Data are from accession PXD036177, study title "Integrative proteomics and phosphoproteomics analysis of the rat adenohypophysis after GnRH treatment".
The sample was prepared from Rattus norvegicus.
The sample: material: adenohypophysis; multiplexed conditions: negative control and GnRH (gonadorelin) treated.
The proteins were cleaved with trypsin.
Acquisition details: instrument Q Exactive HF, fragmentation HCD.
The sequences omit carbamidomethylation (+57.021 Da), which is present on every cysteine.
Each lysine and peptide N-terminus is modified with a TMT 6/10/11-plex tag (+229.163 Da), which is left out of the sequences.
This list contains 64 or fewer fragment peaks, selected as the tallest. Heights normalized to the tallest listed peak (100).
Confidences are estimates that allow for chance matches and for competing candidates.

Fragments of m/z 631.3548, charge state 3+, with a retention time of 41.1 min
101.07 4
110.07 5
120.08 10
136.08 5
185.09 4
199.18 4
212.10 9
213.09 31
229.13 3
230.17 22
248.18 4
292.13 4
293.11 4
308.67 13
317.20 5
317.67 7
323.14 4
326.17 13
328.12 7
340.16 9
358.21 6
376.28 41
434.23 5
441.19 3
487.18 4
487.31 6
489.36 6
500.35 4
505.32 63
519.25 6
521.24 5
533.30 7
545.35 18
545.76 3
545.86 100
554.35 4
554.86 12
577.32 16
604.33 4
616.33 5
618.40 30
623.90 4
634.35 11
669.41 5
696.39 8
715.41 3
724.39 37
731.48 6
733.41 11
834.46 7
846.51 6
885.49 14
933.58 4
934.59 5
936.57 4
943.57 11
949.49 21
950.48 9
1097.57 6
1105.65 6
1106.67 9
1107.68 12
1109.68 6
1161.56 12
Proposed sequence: GM(ox)VTVTDPDLIEK
Assignment confidence: confident, 99%
Modifications: oxidation on M2
Precursor error: +2.5 ppm
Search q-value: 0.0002
Source protein: Ubiquitin-like modifier activating enzyme 6 (Uba6, A0ABK0LTY5)
Protein positions: 755-767
Measured neutral mass: 1891.043 Da
Order taken from the database: G1-M2
Fragment assignments: 230.17: intact tag; 326.17: int PDL; 328.12: int DPD; 376.28: y1; 434.23: b2; 487.31: y2-H2O; 505.32: y2; 533.30: b3; 616.33: b4-H2O; 618.40: y3; 634.35: b4; 669.41: b5-CH4SO; 731.48: y4; 733.41: b5; 834.46: b6; 846.51: y5; 885.49: b7-CH4SO; 943.57: y6; 949.49: b7; 1097.57: b9-CH4SO; 1161.56: b9